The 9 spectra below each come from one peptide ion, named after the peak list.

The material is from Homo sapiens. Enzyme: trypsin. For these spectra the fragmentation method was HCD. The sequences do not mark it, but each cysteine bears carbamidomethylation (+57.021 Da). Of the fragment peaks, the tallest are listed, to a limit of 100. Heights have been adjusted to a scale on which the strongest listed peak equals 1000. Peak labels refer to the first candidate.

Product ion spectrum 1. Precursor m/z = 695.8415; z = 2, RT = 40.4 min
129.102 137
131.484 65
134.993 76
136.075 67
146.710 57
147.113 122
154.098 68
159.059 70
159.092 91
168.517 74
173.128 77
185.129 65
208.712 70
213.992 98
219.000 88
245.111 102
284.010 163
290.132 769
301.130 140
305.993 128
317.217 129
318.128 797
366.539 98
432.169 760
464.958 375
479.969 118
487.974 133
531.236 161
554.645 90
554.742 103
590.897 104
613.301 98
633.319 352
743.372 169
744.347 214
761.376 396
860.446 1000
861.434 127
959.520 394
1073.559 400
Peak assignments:
y(1)-18: 129.102
y(1): 147.113
imm(W): 159.092
a(2): 290.132
internal-WN: 301.130
y(3): 317.217
b(2): 318.128
b(3): 432.169
b(4): 531.236
y(6): 633.319
y(7)-18: 743.372
y(7)-17: 744.347
y(7): 761.376
y(8): 860.446
y(9): 959.520
y(10): 1073.559
Candidate: MWNVVQSNN(deam)GIK [very likely]; alternatively MWNVVQSN(deam)NGIK [long shot]
The doubt is over which residue is modified.
Theoretical neutral mass: 1389.6711 Da
Protein: DDB1- and CUL4-associated factor 1 (DCAF1, Q9Y4B6)
Residues: 725-736

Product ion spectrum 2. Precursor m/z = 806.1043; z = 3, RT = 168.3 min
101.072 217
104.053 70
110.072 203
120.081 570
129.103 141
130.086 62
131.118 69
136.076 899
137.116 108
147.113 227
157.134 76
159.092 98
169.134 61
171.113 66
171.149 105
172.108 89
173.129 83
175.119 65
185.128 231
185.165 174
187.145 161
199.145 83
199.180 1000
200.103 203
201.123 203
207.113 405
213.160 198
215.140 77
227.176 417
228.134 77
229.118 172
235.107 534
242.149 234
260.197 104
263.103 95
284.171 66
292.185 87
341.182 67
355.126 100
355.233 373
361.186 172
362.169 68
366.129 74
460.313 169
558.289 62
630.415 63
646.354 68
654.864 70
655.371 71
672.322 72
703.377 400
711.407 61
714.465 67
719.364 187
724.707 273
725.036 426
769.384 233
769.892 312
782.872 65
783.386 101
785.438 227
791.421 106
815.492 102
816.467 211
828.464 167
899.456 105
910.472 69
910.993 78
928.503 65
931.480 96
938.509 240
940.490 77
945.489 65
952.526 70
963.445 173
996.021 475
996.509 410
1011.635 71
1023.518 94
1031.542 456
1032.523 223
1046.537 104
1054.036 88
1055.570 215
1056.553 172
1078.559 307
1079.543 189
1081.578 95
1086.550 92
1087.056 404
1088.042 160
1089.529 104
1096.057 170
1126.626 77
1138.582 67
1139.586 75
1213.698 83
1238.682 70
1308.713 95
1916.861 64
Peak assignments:
imm(Q): 101.072
imm(H): 110.072
imm(F): 120.081
y(1)-18: 129.103
y(1)-17: 130.086
imm(Y): 136.076
y(1): 147.113
y(3)^2: 187.145
a(2): 199.180
b(2): 227.176
y(2): 260.197
b(3): 355.233
y(4): 460.313
y(6): 630.415
y(12)-17^2: 646.354
y(12)^2: 654.864
y(12)^2 13C: 655.371
y(13)^2: 711.407
y(8): 815.492
y(15)^2: 828.464
y(17)^2: 938.509
y(18)^2: 996.021
y(19)^2: 1031.542
y(10): 1081.578
y(20)-18^2: 1086.550
y(20)-17^2: 1087.056
y(12): 1308.713
Candidate: IIQAN(deam)GYSFINIEHGQAVSLLK [near certain]
Theoretical neutral mass: 2415.2798 Da
Protein: Erbin (ERBIN, Q96RT1)
Residues: 1375-1396

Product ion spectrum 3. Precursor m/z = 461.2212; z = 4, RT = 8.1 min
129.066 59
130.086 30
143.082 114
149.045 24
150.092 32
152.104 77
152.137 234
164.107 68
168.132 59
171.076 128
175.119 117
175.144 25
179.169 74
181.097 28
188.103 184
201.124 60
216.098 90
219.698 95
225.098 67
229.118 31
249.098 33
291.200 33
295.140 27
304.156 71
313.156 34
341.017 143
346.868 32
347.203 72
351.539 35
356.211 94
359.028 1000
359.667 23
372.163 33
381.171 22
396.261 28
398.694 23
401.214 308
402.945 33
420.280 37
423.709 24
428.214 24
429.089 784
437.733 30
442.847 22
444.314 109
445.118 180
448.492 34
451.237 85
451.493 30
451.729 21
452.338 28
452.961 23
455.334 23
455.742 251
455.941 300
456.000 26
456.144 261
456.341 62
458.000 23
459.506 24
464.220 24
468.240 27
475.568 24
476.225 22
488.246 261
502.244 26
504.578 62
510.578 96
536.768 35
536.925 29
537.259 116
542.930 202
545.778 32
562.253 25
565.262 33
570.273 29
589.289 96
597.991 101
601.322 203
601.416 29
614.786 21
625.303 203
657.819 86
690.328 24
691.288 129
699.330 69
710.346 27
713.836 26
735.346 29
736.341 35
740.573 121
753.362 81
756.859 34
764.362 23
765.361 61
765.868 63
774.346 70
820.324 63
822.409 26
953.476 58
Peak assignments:
y(1): 175.119
a(2): 188.103
b(2): 216.098
b(3)-18: 295.140
y(3): 401.214
y(8)-18^2: 468.240
y(4): 488.246
y(13)^3: 510.578
y(9)-18^2: 536.768
y(9)-17^2: 537.259
y(14)^3: 542.930
y(9)^2: 545.778
y(10)^2: 589.289
y(5): 625.303
y(11)^2: 657.819
y(6)-18: 735.346
y(6)-17: 736.341
y(6): 753.362
y(13)-17^2: 756.859
y(13)^2: 765.361
y(13)^2 13C: 765.868
y(8): 953.476
Candidate: NTPSQHSHSIQHSPER [near certain]
Theoretical neutral mass: 1840.8565 Da
Protein: Bcl-2-associated transcription factor 1 (BCLAF1, Q9NYF8)
Residues: 256-271

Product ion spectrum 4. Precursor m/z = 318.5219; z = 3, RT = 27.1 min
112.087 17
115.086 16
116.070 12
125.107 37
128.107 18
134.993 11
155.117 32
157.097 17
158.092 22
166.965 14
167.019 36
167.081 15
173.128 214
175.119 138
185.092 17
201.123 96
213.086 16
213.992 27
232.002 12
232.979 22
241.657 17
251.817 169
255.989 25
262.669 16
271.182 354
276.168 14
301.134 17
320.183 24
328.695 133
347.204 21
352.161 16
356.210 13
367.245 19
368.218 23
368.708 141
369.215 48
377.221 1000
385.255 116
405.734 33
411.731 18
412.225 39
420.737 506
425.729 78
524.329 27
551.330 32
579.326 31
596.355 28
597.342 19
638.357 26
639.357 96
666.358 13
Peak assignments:
imm(R-17): 112.087
internal-SP-28: 157.097
y(1)-17: 158.092
internal-SP-18: 167.081
a(2): 173.128
y(1): 175.119
internal-SP: 185.092
b(2): 201.123
internal-PD: 213.086
y(6)^3: 251.817
y(4)-17^2: 262.669
y(4)^2: 271.182
y(5)-17^2: 320.183
y(5)^2: 328.695
y(3)-18: 367.245
y(6)-18^2: 368.218
y(6)-17^2: 368.708
y(6)^2: 377.221
y(3): 385.255
y(7)-18^2: 411.731
y(7)-17^2: 412.225
y(7)^2: 420.737
y(4)-17: 524.329
internal-PDRPI: 579.326
a(6): 638.357
y(5)-17: 639.357
b(6): 666.358
Candidate: LSPDRPIR [near certain]
Theoretical neutral mass: 952.5454 Da
Protein: Polypeptide N-acetylgalactosaminyltransferase 16 (GALNT16, Q8N428)
Residues: 99-106

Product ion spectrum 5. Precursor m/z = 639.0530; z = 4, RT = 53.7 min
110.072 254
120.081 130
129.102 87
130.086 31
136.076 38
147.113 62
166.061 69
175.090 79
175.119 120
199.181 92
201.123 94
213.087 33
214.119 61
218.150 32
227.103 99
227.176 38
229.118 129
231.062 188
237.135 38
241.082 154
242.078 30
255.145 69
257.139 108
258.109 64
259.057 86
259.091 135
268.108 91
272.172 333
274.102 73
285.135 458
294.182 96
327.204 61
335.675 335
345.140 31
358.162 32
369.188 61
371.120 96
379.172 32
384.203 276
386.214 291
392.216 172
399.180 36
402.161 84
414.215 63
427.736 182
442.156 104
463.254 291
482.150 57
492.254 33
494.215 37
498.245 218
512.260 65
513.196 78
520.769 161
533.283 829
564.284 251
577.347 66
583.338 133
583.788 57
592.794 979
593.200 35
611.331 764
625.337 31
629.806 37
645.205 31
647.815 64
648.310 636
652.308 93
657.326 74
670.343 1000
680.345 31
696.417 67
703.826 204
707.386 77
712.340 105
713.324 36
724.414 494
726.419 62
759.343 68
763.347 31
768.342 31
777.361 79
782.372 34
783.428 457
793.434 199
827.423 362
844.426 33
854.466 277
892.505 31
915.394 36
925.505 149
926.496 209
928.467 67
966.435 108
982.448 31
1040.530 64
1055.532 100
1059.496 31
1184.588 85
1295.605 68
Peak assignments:
imm(H): 110.072
imm(F): 120.081
y(1): 175.119
internal-LL-28: 199.181
internal-VN: 214.119
internal-LL: 227.176
internal-HV: 237.135
internal-EE-18: 241.082
y(2)-17: 255.145
internal-HF-28: 257.139
internal-EQ: 258.109
internal-EE: 259.091
y(2): 272.172
internal-SDA: 274.102
internal-HF: 285.135
internal-VNL: 327.204
y(5)^2: 335.675
internal-SDAA: 345.140
y(3)-17: 369.188
y(3): 386.214
y(6)^2: 392.216
internal-HFN: 399.180
internal-EQGS: 402.161
y(7)^2: 427.736
y(8)^2: 463.254
y(9)-17^2: 512.260
y(9)^2: 520.769
y(4): 533.283
y(10)^2: 564.284
y(11)-18^2: 583.788
y(11)^2: 592.794
y(12)-18^2: 647.815
y(12)-17^2: 648.310
y(5): 670.343
y(13)-18^2: 712.340
y(14)-17^2: 777.361
y(6): 783.428
y(7): 854.466
y(8): 925.505
y(9): 1040.530
y(11): 1184.588
y(12)-17: 1295.605
Candidate: (ac)-FHVNLLCGEEQGSDAALHFNPR [near certain]
Theoretical neutral mass: 2552.1867 Da
Protein: Galectin-7 (LGALS7, P47929)
Residues: 33-54

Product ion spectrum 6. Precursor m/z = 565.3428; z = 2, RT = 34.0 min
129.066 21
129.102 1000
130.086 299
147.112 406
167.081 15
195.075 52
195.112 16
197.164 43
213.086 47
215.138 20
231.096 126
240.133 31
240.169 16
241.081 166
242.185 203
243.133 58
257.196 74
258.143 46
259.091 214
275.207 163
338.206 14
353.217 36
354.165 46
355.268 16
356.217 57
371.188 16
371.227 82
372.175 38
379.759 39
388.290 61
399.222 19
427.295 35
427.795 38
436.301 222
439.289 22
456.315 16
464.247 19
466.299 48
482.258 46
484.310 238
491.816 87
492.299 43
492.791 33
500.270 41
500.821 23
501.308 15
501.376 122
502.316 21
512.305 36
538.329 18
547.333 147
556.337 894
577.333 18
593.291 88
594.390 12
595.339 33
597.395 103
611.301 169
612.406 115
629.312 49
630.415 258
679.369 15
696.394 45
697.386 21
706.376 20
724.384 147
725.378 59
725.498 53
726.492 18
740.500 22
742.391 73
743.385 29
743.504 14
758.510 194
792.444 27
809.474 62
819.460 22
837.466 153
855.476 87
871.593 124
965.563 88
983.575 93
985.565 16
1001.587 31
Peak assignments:
y(1)-18: 129.102
y(1)-17: 130.086
y(1): 147.112
internal-EL-28: 215.138
a(2): 231.096
internal-KE-18: 240.133
b(2)-18: 241.081
internal-LK: 242.185
internal-EL: 243.133
y(2)-18: 257.196
internal-KE: 258.143
b(2): 259.091
y(2): 275.207
internal-ELL-18: 338.206
internal-ELK-18: 353.217
b(3)-18: 354.165
internal-LLK: 355.268
internal-ELL: 356.217
internal-ELK: 371.227
b(3): 372.175
y(6)^2: 379.759
y(3): 388.290
y(7)-18^2: 427.295
y(7)-18^2 13C: 427.795
y(7)^2: 436.301
b(4)-18: 482.258
internal-LKEL: 484.310
y(8)-18^2: 491.816
b(4): 500.270
y(8)^2: 500.821
y(4): 501.376
prec-18^2: 556.337
b(5)-18: 611.301
y(5)-18: 612.406
b(5): 629.312
y(5): 630.415
b(6)-18: 724.384
y(6)-18: 740.500
b(6): 742.391
y(6): 758.510
b(7)-18: 837.466
b(7): 855.476
y(7): 871.593
b(8)-18: 965.563
b(8): 983.575
Candidate: EELKELLKK [near certain]
Theoretical neutral mass: 1128.6754 Da
Protein: Isopentenyl-diphosphate Delta-isomerase 1 (IDI1, Q13907)
Residues: 177-185

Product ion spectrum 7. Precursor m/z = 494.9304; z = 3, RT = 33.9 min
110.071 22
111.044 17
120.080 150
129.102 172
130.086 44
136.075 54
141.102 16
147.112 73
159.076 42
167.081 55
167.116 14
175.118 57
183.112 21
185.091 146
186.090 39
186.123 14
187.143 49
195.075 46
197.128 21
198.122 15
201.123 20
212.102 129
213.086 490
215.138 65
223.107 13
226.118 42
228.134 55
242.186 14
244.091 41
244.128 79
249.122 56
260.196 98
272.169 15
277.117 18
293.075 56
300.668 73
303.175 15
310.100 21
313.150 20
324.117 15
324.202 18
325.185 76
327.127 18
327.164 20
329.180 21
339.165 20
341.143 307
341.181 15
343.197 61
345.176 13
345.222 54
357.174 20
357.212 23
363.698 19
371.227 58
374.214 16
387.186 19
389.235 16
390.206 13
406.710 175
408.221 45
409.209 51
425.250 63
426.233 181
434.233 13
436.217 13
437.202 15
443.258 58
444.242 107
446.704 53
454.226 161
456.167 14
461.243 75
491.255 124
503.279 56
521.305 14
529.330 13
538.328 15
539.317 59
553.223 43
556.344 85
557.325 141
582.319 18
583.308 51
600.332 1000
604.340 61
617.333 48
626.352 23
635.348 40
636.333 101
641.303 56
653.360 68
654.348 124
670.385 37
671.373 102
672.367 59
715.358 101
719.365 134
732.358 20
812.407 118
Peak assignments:
y(1)-18: 129.102
y(1)-17: 130.086
y(1): 147.112
internal-VT-18: 183.112
internal-PD-28: 185.091
internal-TL-28: 187.143
internal-TL-18: 197.128
internal-VT: 201.123
internal-NP: 212.102
internal-PD: 213.086
internal-TL: 215.138
b(2)-18: 226.118
internal-LN: 228.134
y(2)-18: 242.186
internal-NE: 244.091
b(2): 244.128
y(2): 260.196
y(5)^2: 300.668
b(3)-18: 325.185
internal-NPD: 327.127
internal-TLN: 329.180
internal-NEI-18: 339.165
internal-PNE: 341.143
b(3): 343.197
internal-NEI: 357.174
y(3)-18: 371.227
y(3): 389.235
y(7)^2: 406.710
b(4)-18: 426.233
b(4): 444.242
internal-PNEI: 454.226
internal-DPNE: 456.167
y(4): 503.279
a(5): 529.330
b(5)-18: 539.317
internal-PDPNE: 553.223
b(5): 557.325
y(5)-18: 582.319
y(5)-17: 583.308
y(5): 600.332
b(6)-18: 653.360
b(6)-17: 654.348
b(6): 671.373
y(6): 715.358
y(7): 812.407
Candidate: KN(deam)VTLNPDPNEIK [near certain]
Theoretical neutral mass: 1481.7726 Da
Protein: Isopentenyl-diphosphate Delta-isomerase 1 (IDI1, Q13907)
Residues: 157-169

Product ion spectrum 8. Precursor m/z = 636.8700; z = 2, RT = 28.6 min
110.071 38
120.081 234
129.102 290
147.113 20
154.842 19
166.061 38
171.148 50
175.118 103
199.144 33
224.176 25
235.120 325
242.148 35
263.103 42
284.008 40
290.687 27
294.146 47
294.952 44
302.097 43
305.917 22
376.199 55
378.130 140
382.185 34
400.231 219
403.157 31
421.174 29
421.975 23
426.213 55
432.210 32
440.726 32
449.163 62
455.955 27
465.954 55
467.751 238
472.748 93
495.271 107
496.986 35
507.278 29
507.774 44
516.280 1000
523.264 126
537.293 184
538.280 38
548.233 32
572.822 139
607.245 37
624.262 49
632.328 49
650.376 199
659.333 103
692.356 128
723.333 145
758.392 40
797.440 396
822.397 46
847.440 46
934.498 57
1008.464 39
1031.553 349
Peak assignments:
imm(H): 110.071
imm(F): 120.081
y(1): 175.118
b(2)-18: 224.176
internal-PH: 235.120
internal-PHF: 382.185
y(3): 400.231
y(7)^2: 467.751
internal-LPHF: 495.271
y(8)^2: 516.280
y(4): 537.293
y(9)^2: 572.822
internal-PHFLH: 632.328
y(5): 650.376
y(6): 797.440
y(7): 934.498
y(8): 1031.553
Candidate: KLPHFLHPQR [near certain]
Theoretical neutral mass: 1271.7251 Da
Protein: Protein mab-21-like 4 (MAB21L4, Q08AI8)
Residues: 336-345

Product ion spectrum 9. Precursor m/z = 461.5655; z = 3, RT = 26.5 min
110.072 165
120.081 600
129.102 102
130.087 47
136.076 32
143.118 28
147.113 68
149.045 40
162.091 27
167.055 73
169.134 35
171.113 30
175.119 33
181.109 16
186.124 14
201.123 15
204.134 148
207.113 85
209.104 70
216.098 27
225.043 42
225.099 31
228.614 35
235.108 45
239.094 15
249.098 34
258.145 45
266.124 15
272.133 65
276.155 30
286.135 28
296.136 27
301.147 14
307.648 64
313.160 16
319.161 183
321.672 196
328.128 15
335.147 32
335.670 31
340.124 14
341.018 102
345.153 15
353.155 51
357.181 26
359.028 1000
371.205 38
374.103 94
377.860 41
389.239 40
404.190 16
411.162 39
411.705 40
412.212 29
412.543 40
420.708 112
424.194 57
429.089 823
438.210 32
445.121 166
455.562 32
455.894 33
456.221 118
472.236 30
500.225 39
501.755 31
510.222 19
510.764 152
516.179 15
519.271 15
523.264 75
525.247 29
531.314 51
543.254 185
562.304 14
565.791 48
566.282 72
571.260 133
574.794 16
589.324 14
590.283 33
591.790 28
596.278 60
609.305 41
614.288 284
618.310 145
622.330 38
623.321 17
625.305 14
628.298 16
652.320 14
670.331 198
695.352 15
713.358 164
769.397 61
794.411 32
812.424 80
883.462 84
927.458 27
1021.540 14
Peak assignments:
imm(H): 110.072
imm(F): 120.081
y(1)-18: 129.102
y(1)-17: 130.087
internal-AV-28: 143.118
y(1): 147.113
internal-AV: 171.113
internal-HA-28: 181.109
y(2)-18: 186.124
y(2): 204.134
a(2): 207.113
internal-HA: 209.104
internal-SQ: 216.098
internal-SH: 225.099
y(4)^2: 228.614
b(2): 235.108
internal-VAS: 258.145
internal-QH: 266.124
y(5)^2: 272.133
b(5)^2: 286.135
internal-ASH: 296.136
y(6)^2: 307.648
y(3): 319.161
internal-SQH-18: 335.147
b(6)^2: 335.670
internal-SHN(deam): 340.124
b(3)-18: 345.153
internal-SQH: 353.155
y(7)^2: 357.181
internal-ASHN(deam): 411.162
b(8)-17^2: 412.212
y(12)^3: 412.543
internal-SQHA: 424.194
y(4)-18: 438.210
prec-18^3: 455.562
prec-17^3: 455.894
y(4): 456.221
b(4): 500.225
y(10)-18^2: 501.755
y(10)^2: 510.764
y(5): 543.254
y(11)-18^2: 565.791
y(11)-17^2: 566.282
b(5): 571.260
y(11)^2: 574.794
b(11)^2: 590.283
y(6)-18: 596.278
y(12)-18^2: 609.305
y(6): 614.288
y(12)^2: 618.310
b(6)-18: 652.320
b(6): 670.331
y(7)-18: 695.352
y(7): 713.358
b(7): 769.397
y(8)-18: 794.411
y(8): 812.424
y(9): 883.462
Candidate: FSQHAVVASHN(deam)GK [near certain]
Theoretical neutral mass: 1381.6739 Da
Protein: ATP-sensitive inward rectifier potassium channel 10 (KCNJ10, P78508)
Residues: 181-193